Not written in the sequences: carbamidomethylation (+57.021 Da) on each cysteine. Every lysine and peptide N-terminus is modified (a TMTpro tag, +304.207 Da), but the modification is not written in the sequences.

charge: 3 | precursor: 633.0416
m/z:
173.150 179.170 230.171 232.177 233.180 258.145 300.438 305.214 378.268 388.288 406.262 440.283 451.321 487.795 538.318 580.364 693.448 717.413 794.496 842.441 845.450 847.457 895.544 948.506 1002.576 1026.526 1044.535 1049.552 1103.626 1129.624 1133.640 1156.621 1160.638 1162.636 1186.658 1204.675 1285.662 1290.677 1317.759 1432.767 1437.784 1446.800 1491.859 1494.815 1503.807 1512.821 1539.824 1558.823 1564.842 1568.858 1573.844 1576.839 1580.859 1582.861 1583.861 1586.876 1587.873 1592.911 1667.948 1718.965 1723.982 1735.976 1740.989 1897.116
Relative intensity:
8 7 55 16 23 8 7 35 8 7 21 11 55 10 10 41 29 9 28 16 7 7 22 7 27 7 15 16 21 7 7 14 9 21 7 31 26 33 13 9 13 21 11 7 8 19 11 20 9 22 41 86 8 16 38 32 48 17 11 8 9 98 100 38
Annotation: 451.321 (y1); 580.364 (y2); 693.448 (y3); 794.496 (y4); 1103.626 (b8); 1204.675 (b9); 1317.759 (b10); 1446.800 (b11); 1186.658 (b9-H2O); 1897.116 (parent); 305.214 (whole tag)
Rank 1: VAGILDTETLEK
Confidence: low, 40%
Precursor neutral mass: 1896.103 Da

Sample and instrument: The sample material stems from Homo sapiens. Digest: trypsin. What were the spectra measured on? Q Exactive HF-X. Fragment peaks have been charge-reduced to 1+ wherever their charge could be determined.